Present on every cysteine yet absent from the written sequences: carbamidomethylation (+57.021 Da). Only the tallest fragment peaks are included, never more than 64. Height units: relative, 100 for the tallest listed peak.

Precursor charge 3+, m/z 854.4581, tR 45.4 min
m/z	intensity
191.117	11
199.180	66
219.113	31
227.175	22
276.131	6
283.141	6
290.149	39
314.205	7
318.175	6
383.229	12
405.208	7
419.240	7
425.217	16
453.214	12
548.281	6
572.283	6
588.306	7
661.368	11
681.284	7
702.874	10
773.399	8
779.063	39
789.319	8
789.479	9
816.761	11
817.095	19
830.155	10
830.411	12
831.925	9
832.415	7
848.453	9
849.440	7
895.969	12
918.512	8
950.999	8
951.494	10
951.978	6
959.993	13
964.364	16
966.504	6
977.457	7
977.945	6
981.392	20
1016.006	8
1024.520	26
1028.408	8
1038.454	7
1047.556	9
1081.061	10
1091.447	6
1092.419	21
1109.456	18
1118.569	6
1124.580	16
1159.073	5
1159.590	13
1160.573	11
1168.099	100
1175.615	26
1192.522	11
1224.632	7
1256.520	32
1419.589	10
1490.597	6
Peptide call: IISSLLQHMDSLIM(ox)TSSIKHYK [uncertain]; else IISSLLQHM(ox)DSLIMTSSIKHYK [outside chance]
Measured neutral mass: 2560.352 Da
Annotated peaks for the leading candidate:
a2+	199.180
b2+	227.175
b3+	314.205
b4-H2O+	383.229
y20+++	779.063
y21+++	816.761
y21+++ isotope	817.095
precursor-H2O+++	848.453
y17-NH3++	1016.006
y17++	1024.520
y18++	1081.061
y19++	1124.580
y20-H2O++	1159.073
y20-NH3++	1159.590
y20++	1168.099
y21++	1224.632
Likely co-fragmented peptide: FAAYFQQGDM(ox)ESNGK, charge 2, m/z 854.87; its peaks: b2+ 219.113, b3+ 290.149, y3+ 318.175, y4+ 405.208, b4+ 453.214, y6+ 681.284, y9+ 981.392, y10+ 1109.456, y11+ 1256.520, y12+ 1419.589

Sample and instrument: The sample was obtained from Nasonia vitripennis. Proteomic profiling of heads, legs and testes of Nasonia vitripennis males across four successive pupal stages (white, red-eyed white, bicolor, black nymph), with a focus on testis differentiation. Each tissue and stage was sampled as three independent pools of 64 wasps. Cleaved with trypsin. The instrument used was Q Exactive HF.